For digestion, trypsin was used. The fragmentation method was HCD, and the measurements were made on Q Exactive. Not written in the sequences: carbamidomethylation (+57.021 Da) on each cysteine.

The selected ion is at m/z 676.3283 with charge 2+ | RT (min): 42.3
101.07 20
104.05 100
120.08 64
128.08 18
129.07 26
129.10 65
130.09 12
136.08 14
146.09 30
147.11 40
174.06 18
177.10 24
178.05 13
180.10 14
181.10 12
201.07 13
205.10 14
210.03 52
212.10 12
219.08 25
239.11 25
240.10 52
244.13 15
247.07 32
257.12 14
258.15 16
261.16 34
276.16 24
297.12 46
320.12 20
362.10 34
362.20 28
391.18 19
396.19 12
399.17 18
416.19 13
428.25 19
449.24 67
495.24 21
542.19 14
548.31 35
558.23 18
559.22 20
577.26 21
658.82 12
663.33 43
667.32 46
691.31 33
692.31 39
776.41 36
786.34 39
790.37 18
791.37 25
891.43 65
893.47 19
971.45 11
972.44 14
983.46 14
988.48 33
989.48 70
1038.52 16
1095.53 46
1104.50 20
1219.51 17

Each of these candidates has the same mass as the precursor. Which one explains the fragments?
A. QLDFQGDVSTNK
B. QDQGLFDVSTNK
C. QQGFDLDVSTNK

C, that is, QQGFDLDVSTNK.

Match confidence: 99%
Ions assigned:
101.07 a1
120.08 imm. F
129.10 y1-18
130.09 y1-17
147.11 y1
177.10 int(GF-28)
205.10 int(GF)
239.11 b2-18
240.10 b2-17
244.13 y2-17
257.12 b2
261.16 y2
297.12 b3-17
320.12 int(GFD)
362.20 y3
449.24 y4
548.31 y5
558.23 b5-18
559.22 b5-17
663.33 y6
667.32 prec-18^2
776.41 y7
786.34 b7-18
891.43 y8
972.44 b9-18
1038.52 y9
1095.53 y10
Probable second peptide in the scan: MDDPTVNWDEK/2 at m/z 675.29, with b2 247.07, y2 276.16, b3 362.10, y3 391.18, y4 577.26, y5 691.31, y6 790.37, y8 988.48